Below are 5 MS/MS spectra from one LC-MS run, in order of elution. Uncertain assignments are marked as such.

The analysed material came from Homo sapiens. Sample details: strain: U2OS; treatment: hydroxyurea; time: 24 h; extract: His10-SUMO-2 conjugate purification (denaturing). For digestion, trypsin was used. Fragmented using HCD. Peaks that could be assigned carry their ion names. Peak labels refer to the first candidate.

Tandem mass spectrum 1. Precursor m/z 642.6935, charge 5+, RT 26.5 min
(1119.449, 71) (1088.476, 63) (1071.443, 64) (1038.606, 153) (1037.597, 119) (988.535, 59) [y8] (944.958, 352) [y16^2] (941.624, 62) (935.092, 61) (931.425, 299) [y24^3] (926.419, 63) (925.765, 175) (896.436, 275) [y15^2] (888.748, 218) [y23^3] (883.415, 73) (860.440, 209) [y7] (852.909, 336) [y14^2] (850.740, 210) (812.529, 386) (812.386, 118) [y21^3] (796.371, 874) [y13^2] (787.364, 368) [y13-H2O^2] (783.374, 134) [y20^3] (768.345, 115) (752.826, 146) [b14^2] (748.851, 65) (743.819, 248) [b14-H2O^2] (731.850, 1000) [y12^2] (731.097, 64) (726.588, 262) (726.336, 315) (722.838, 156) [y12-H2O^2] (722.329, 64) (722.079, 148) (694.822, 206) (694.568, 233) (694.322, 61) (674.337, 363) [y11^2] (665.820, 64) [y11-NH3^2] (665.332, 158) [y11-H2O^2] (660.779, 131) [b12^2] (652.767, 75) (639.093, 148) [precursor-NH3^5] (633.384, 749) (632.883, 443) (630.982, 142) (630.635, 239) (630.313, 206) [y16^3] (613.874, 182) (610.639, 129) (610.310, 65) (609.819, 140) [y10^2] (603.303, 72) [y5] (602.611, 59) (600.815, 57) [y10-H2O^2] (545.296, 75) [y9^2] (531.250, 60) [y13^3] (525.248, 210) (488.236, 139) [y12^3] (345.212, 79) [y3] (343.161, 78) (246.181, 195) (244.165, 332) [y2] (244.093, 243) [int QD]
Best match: NSSQQDNSSRESPSLEDEETKKEEETPK isolated at M+1 (strong, 85%)
Intensity explained: 56%; Bonds covered: 17 of 27; Organism: Homo sapiens; Observed mass: 3208.431 Da (M+1 peak)

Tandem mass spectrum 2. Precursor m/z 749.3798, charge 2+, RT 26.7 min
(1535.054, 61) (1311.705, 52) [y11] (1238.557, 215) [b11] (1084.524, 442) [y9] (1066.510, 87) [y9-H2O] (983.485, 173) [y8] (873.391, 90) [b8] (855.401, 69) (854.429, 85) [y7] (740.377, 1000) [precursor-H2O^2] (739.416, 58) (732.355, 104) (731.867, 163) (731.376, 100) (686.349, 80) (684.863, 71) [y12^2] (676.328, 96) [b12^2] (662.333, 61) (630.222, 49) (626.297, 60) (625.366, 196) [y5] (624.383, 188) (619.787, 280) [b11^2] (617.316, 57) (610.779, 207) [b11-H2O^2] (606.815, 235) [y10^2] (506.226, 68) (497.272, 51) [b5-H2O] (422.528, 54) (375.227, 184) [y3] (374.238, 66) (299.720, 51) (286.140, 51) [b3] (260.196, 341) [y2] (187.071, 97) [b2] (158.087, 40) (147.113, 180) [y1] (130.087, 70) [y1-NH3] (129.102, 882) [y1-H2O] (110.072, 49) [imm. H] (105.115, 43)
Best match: EGVKTENDHIN(deam)LK (weak, 50%); or EGVKTEN(deam)DHINLK (weak, 45%)
Positional isomers that this scan does not fully resolve.
Organism: Homo sapiens; Observed mass: 1496.745 Da

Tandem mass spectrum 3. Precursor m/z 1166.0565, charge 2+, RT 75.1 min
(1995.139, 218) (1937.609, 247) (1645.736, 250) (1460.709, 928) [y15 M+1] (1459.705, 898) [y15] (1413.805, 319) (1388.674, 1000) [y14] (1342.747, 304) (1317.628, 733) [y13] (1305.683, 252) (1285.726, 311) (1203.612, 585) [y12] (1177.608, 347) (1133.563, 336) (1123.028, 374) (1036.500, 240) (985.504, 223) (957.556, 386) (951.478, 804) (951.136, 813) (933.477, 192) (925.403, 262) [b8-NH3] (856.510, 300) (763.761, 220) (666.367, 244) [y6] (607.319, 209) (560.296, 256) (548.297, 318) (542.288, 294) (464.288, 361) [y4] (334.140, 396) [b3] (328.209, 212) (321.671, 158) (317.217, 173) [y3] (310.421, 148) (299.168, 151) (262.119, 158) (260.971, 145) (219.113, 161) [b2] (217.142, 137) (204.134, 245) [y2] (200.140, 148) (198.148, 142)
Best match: AFDYFNLAANAGNSHAMAFLGK isolated at M+1 (strong, 90%)
Intensity explained: 41%; Bonds covered: 10 of 21; Organism: Homo sapiens; Observed mass: 2330.098 Da (M+1 peak)

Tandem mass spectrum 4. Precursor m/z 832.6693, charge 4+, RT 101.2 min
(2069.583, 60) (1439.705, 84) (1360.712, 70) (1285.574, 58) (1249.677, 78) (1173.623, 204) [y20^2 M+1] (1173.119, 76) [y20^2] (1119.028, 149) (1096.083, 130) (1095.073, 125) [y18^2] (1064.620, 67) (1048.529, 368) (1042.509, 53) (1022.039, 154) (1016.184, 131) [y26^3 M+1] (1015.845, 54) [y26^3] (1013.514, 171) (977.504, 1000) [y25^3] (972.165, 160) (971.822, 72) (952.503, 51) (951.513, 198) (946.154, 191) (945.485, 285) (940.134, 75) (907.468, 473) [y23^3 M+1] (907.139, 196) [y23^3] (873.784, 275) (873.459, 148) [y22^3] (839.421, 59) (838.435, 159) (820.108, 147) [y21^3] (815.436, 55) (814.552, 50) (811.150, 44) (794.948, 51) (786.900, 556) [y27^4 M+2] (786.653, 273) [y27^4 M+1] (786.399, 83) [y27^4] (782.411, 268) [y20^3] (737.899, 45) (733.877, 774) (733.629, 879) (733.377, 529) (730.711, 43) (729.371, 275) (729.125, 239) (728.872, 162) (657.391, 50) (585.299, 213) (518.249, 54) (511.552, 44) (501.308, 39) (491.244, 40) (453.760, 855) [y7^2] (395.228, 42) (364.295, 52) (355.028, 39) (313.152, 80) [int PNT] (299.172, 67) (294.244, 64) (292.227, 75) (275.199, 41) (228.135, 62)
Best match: ANPDPNTC(cam)LGVFGLSLYTTERDLREVFSR (strong, 90%)
Intensity explained: 40%; Bonds covered: 9 of 28; Organism: Homo sapiens; Observed mass: 3326.648 Da

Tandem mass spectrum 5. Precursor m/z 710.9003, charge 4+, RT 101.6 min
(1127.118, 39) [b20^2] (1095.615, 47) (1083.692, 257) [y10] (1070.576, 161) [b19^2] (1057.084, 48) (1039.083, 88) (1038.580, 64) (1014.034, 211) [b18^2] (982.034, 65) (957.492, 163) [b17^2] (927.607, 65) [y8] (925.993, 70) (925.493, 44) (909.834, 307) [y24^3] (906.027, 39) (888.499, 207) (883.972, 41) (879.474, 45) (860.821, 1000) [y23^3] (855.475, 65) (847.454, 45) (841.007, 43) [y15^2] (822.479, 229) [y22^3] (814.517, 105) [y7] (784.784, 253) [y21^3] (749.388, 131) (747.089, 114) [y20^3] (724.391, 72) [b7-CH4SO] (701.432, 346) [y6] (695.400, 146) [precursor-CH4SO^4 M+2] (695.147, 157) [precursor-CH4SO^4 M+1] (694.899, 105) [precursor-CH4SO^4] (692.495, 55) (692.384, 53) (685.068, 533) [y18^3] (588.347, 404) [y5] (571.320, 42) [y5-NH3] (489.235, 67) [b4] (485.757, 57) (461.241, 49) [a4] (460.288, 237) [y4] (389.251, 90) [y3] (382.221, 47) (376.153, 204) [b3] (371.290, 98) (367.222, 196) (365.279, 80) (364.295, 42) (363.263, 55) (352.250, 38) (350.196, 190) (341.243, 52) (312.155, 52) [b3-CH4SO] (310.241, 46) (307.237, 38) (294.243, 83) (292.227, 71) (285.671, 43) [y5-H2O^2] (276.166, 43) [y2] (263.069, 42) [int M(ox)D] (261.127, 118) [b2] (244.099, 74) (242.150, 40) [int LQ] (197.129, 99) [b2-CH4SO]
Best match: LM(ox)DLLADSREVIRNDGVLLLQALTR (very strong, 99%)
Intensity explained: 72%; Bonds covered: 15 of 24; Organism: Homo sapiens; Observed mass: 2839.572 Da